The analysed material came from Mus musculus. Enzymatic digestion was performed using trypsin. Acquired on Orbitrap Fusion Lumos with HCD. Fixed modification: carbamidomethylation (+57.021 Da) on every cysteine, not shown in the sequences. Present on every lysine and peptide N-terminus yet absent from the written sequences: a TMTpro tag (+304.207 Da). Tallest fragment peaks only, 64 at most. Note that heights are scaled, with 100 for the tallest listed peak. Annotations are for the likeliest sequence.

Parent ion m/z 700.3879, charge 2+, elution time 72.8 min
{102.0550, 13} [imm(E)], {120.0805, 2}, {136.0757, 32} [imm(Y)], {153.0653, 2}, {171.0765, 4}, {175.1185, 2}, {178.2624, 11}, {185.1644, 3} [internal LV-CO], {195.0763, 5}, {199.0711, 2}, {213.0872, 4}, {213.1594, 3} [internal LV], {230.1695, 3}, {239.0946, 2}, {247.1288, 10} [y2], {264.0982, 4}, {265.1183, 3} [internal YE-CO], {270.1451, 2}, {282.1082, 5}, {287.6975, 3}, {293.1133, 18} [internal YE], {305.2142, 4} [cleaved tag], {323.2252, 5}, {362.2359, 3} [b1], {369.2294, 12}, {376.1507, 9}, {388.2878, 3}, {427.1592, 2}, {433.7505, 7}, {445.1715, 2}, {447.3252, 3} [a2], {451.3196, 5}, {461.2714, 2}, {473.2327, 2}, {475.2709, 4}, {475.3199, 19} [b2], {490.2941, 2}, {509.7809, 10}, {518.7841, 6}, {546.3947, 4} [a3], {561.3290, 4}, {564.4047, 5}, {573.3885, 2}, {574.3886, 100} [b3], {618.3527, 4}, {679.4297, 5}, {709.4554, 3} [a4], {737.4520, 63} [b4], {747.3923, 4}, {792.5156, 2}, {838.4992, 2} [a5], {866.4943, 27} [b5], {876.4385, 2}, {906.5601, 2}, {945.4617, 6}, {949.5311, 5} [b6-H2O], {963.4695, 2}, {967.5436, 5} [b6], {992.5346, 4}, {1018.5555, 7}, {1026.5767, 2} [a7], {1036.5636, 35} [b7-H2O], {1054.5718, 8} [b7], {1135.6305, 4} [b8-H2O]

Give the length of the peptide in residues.
Length: 10 residues.

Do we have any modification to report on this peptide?
Modifications to report: none.

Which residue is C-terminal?
Aspartate (D)

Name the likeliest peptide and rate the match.
GLVYETSVLD, 99%

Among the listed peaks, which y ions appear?
y2.